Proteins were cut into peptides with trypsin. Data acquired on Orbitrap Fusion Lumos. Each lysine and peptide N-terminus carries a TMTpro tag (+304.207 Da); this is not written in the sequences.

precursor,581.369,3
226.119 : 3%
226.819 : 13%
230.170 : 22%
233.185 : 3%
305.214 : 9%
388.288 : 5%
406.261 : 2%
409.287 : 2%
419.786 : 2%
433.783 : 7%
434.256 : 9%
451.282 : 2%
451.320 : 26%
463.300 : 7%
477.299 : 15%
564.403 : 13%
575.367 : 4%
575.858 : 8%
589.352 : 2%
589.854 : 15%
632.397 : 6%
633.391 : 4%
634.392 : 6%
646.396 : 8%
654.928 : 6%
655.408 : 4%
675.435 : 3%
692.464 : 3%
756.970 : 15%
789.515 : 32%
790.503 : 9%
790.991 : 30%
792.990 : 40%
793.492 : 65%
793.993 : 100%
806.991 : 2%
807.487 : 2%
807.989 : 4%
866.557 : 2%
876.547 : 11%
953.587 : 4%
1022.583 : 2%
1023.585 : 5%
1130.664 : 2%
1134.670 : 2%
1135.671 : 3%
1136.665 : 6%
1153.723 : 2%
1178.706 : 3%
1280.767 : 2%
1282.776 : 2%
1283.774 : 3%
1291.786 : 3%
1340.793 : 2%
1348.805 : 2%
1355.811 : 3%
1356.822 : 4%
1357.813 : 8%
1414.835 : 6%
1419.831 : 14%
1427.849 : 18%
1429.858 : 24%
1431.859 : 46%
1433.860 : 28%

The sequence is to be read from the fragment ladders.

Charge 3+ and m/z 581.369 put the neutral mass of the precursor at 1741.085 Da.

y series | from C-terminus | start H2O + H+ (19.018):
y1 451.320: +432.302 = K(+304.21)
y2 564.403: +113.083 = L/I
y3 692.464: +128.061 = Q
y4 789.515: +97.051 = P
y5 876.547: +87.032 = S
Difference between MH+ and the last y ion: 865.55 = perhaps E + K(+304.21), after taking off the terminal +304.21 (order unknown)

With a proton (1.007) as the starting point, the b ladder from the N-terminus reads:
b1 434.256: +433.249 = E with the terminal +304.21
b2 866.557: +432.301 = K(+304.21)
b3 953.587: +87.030 = S
b5 1178.706: +225.119 = perhaps P + Q (order unknown)
b6 1291.786: +113.080 = L/I
Gap from the last b ion to MH+ - H2O: 432.30 = K(+304.21)

matched_peptide = EKSPQIK; calculated_mass = 1741.092 Da. Caveat: nothing in these steps tells L from I.

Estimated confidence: 99%
Marked peaks: 789.515 y4, 451.320 y1, 589.854 b5++, 477.299 b3++, 564.403 y2, 876.547 y5, 434.256 b1, 305.214 cleaved tag, 646.396 b6++, 433.783 b2++, 654.928 y6++, 953.587 b3, 575.367 precursor-H2O+++, 1178.706 b5, 692.464 y3, 1291.786 b6, 675.435 y3-NH3, 866.557 b2, 406.261 a1